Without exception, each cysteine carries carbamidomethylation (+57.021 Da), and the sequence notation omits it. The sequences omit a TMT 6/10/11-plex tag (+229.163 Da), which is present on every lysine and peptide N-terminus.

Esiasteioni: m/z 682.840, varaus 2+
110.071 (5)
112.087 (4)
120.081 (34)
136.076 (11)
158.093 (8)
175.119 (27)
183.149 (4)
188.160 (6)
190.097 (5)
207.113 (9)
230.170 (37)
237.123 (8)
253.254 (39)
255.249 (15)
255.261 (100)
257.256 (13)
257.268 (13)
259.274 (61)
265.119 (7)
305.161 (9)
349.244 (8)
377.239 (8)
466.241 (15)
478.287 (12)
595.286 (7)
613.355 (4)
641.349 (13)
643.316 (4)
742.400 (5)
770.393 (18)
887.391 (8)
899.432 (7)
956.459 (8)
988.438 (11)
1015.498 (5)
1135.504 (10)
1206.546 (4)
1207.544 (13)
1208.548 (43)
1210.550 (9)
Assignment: FTYEEGSFR
Est. probability: 0.99
Molecular formula: C60[13C]4H90N13[15N]O19
Matched intensity: 41%
Cleavages seen: 7 of 8
Protein match: Uncharacterized protein (MGAL_10B054671, A0A8B6E647)
Observed mass: 1363.665 Da
Order not shown by the fragments: S7-F8
Peak labels:
110.071 (5) unassigned
112.087 (4) imm R-NH3
120.081 (34) imm F
136.076 (11) imm Y
158.093 (8) y1-NH3
175.119 (27) y1
183.149 (4) unassigned
188.160 (6) unassigned
190.097 (5) unassigned
207.113 (9) unassigned
230.170 (37) intact tag
237.123 (8) unassigned
253.254 (39) unassigned
255.249 (15) unassigned
255.261 (100) unassigned
257.256 (13) unassigned
257.268 (13) unassigned
259.274 (61) unassigned
265.119 (7) unassigned
305.161 (9) y2-NH3
349.244 (8) a1
377.239 (8) b1
466.241 (15) y4
478.287 (12) b2
595.286 (7) y5
613.355 (4) a3
641.349 (13) b3
643.316 (4) unassigned
742.400 (5) a4
770.393 (18) b4
887.391 (8) y7
899.432 (7) b5
956.459 (8) b6
988.438 (11) y8
1015.498 (5) unassigned
1135.504 (10) unassigned
1206.546 (4) unassigned
1207.544 (13) unassigned
1208.548 (43) unassigned
1210.550 (9) unassigned

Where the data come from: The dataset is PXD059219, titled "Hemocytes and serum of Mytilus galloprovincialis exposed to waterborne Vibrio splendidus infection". In terms of species, the sample is from Mytilus galloprovincialis. Peptides were generated by digestion with trypsin. The mass spectrometer used for acquisition was LTQ Orbitrap Elite.